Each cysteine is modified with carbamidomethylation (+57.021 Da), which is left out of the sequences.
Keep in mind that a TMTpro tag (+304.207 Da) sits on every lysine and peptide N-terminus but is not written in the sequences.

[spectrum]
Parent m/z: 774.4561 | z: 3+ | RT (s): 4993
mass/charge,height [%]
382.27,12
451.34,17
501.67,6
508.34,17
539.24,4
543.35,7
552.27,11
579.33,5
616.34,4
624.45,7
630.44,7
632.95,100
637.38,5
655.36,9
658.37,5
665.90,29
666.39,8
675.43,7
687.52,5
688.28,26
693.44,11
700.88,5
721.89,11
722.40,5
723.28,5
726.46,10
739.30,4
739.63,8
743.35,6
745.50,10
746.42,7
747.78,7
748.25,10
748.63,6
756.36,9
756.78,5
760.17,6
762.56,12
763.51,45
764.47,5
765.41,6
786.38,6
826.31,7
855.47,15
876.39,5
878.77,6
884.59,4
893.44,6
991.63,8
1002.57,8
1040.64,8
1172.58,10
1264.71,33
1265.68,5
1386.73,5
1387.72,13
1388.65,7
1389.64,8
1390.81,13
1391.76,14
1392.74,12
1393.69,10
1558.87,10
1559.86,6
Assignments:
mz,ion
382.27,y5++
451.34,y1
543.35,b8-H2O++
552.27,y2
616.34,b9++
630.44,b3
665.90,b10++
666.39,y4
745.50,y5-H2O
763.51,y5
764.47,y5 M+1
991.63,y7
1002.57,b7
1558.87,b12
1559.86,b12 M+1
ID: IVITGDVTQVDLPGGTK
Assignment confidence: 98%
Lower-ranked matches: n/a
Mods: only the fixed ones
Molecular formula: C91[13C]14H179N21[15N]4O32
Precursor error: -1.5 ppm
Matched intensity: 27%
Backbone bonds with an ion: 8 of 16
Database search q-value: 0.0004
Source protein: PhoH-like protein (KY5_2658c, A0A291Q838)
Residues: 274-290
Taxon: Streptomyces formicae
Observed mass: 2320.346 Da

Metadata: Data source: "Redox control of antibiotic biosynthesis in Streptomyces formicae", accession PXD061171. Organism of origin: Streptomyces formicae. Digested with trypsin. How were the spectra acquired? On Orbitrap Eclipse, using CID. Low-resolution MS/MS; allow 0.5 m/z on fragment masses.